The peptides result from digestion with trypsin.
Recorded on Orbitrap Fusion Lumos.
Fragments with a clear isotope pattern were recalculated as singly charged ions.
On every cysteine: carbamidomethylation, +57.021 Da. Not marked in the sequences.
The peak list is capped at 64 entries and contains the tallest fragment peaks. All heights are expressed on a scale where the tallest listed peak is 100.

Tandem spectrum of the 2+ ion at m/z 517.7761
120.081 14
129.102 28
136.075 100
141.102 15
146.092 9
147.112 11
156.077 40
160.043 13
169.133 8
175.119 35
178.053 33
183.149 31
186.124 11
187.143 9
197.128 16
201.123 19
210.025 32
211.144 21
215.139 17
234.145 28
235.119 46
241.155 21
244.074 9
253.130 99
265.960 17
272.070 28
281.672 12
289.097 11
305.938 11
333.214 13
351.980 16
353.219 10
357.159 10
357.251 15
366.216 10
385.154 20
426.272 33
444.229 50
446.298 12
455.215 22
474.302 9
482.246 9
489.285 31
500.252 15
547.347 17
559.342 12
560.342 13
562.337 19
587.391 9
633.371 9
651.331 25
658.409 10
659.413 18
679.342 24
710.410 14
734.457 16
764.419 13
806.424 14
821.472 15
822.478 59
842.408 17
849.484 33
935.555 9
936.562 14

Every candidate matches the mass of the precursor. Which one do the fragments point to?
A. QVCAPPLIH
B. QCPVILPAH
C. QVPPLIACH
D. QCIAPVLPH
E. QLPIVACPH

D.

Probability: 99%
Fragment ions: 156.08 is y1, 235.12 is y2-H2O, 253.13 is y2, 272.07 is b2-NH3, 281.67 is y5(2+), 289.10 is b2, 366.22 is y3, 385.15 is b3-NH3, 455.22 is b4-H2O, 562.34 is y5, 633.37 is y6, 651.33 is b6-H2O, 764.42 is b7-H2O